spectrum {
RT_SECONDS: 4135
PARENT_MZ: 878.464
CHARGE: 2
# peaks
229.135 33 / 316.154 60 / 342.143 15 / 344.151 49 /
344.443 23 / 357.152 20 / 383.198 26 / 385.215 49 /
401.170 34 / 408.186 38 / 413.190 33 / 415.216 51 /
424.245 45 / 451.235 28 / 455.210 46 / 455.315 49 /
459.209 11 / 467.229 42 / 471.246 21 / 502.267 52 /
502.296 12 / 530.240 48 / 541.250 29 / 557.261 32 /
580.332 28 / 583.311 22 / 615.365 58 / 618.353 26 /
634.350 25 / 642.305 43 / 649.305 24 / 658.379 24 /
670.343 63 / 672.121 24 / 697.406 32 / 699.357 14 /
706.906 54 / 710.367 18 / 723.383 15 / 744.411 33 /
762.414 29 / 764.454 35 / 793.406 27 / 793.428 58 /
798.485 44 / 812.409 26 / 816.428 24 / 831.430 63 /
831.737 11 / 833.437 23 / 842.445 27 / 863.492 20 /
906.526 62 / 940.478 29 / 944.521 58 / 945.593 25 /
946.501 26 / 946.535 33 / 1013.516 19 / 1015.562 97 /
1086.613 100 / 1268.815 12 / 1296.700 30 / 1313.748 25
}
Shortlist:
#1 DDLVGGLAALSELHAFK [0.99]
Modifications: none; Molecular formula: C79H126N20O25; Calculated mass: 1754.9203 Da; Explained intensity: 37%; Cleavage: one end was not made by the enzyme; Residues the ladder does not order: D1-L3, L13-K17
Fragment assignments: 1086.613 is y10; 1015.562 is y9; 831.430 is y7; 670.343 is b7; 316.154 is a3; 615.365 is y5; 944.521 is y8; 706.906 is y14²⁺; 344.151 is b3; 467.229 is internal SELH; 744.411 is y6; 557.261 is b6; 1296.700 is y13-NH3; 451.235 is internal ELHA; 812.409 is b9; 1313.748 is y13; 723.383 is b8-H2O

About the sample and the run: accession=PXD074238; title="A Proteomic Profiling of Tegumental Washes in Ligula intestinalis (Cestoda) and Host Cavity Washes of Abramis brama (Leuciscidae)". Conditions of this sample: extract: PBS wash with protease inhibitors. Enzyme used for proteolysis: trypsin. Recorded on timsTOF Pro.